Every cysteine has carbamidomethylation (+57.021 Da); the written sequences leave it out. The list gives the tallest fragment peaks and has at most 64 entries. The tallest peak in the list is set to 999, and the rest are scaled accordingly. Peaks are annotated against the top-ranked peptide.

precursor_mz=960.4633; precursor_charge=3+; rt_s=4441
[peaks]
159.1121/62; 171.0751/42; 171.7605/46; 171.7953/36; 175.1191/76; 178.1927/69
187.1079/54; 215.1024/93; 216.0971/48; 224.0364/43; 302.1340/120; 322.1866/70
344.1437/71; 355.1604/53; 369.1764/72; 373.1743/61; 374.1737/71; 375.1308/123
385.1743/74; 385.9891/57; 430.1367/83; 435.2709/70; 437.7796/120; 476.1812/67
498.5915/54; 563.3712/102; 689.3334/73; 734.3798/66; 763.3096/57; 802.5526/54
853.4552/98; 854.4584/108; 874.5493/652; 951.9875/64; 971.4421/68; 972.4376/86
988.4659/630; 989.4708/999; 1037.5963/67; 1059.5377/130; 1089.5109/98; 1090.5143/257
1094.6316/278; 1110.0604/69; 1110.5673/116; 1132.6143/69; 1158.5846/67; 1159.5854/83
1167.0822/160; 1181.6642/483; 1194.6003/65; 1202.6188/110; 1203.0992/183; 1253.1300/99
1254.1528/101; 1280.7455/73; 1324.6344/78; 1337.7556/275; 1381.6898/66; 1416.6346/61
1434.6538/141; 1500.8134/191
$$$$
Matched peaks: 175.1191 = y1+, 322.1866 = y2+, 435.2709 = y3+, 563.3712 = y4+, 874.5493 = y7+, 437.7796 = y7++, 1037.5963 = y8+, 1094.6316 = y9+, 1181.6642 = y10+, 1280.7455 = y11+, 1337.7556 = y12+, 1500.8134 = y13+, 951.9875 = y16++, 1059.5377 = y18++, 1110.0604 = y19++, 1167.0822 = y20++, 1202.6188 = y21++, 1253.1300 = y22++, 215.1024 = b2+, 375.1308 = b3+, 476.1812 = b4+, 1158.5846 = y20-NH3++, 1324.6344 = y23-NH3++, 763.3096 = b13-NH3++, 187.1079 = a2+, 216.0971 = internal NT, 1110.5673 = y19++ iso1
Leading candidate: VDCTANTNTCNKYGVSGYPTLKIFR, very high, 99%
Mods: only the fixed ones
Calculated monoisotopic mass: 2878.3742 Da
Mass error: -2.1 ppm
Share of listed intensity explained: 47%
From protein: Protein disulfide-isomerase A3 (PDIA3, P30101)
Residues: 83-107
Precursor neutral mass: 2878.368 Da
Probably mixed in: SVDALDDLTPPSTAESGSR [z=2] - 302.1340 = b3+, 373.1743 = b4+, 988.4659 = y10+, 1089.5109 = y11+

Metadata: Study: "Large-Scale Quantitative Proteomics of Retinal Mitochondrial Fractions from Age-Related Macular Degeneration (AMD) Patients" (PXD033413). This sample is of Homo sapiens origin. Sample details: material: retinal pigment epithelium, organelle-enriched fraction; clinical group: no AMD (Minnesota Grading System stage 1). The peptides come from proteins digested with trypsin. The data come from Orbitrap Fusion Lumos.